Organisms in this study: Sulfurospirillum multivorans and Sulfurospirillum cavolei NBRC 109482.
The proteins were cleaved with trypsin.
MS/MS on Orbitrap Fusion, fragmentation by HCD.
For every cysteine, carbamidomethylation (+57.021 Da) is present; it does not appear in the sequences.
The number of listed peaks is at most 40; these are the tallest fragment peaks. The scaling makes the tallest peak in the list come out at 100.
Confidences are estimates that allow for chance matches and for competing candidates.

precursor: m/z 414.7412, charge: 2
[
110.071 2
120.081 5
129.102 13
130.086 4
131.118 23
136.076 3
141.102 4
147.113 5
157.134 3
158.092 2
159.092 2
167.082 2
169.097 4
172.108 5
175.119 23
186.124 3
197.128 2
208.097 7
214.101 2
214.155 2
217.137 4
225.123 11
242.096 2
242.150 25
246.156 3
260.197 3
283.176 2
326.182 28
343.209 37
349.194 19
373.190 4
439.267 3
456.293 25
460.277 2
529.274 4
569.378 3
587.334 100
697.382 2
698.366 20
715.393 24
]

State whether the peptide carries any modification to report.
No, there is none to report.

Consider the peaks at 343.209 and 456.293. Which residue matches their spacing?
A residue mass of 113.084, that of leucine or isoleucine (L/I), matches the observed gap of 113.084.

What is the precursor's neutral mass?
Using (m/z − 1.00728) × 2, the mass is 827.468 Da.

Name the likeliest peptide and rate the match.
- IQMLPAR (prob. 0.99)

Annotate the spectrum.
y(1) at 175.119 | y(2) at 246.156 | y(3) at 343.209 | y(4) at 456.293 | y(5) at 587.334 | y(6) at 715.393 | b(2) at 242.150 | b(3) at 373.190 | y(1)-17 at 158.092 | y(3)-17 at 326.182 | y(4)-17 at 439.267 | y(6)-17 at 698.366 | b(2)-17 at 225.123 | a(2) at 214.155 | internal PA-28 at 141.102 | internal PA at 169.097

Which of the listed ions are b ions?
b2 and b3.